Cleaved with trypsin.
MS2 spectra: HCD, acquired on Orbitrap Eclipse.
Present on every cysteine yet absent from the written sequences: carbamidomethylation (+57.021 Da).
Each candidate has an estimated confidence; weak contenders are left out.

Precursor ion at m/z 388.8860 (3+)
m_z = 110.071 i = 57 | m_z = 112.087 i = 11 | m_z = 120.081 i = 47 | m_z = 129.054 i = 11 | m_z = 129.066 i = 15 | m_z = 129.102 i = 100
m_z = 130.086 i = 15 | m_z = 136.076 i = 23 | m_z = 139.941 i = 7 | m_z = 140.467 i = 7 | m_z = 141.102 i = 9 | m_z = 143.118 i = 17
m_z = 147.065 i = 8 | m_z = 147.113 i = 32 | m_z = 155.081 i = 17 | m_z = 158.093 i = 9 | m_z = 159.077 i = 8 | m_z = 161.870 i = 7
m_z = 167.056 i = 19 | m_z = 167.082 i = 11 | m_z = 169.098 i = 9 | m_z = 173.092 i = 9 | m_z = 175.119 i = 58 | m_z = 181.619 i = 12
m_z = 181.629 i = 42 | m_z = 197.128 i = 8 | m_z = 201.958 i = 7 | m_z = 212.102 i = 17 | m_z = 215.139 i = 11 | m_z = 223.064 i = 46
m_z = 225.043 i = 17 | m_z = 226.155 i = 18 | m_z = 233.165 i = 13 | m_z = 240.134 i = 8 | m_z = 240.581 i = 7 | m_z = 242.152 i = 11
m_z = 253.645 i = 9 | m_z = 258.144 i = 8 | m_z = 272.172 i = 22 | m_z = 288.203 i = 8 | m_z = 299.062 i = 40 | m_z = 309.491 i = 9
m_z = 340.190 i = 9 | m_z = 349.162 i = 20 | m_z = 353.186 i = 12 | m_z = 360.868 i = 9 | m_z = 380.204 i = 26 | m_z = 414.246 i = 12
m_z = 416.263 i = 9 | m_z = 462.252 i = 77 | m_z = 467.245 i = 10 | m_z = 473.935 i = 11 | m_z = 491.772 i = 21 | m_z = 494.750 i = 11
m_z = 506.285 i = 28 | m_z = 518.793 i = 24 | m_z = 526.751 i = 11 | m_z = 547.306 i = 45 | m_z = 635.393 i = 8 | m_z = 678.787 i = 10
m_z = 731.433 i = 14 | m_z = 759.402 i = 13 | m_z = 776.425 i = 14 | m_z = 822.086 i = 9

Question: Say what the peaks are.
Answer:
462.252,y7++
175.119,y1
110.071,Imm-H
120.081,Imm-F
547.306,y9++
380.204,y6-NH3++
518.793,y8++
272.172,y2
349.162,internal-PNH
129.066,b2
776.425,y6
759.402,y6-NH3
112.087,Imm-R-NH3
242.152,b3
340.190,y5++
158.093,y1-NH3

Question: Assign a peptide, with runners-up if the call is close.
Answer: AGLFPNHRPR (99%)

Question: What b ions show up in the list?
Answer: b2 and b3.

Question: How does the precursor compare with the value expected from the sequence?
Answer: Using the theoretical m/z of 388.8843, one obtains an error of +4.3 ppm.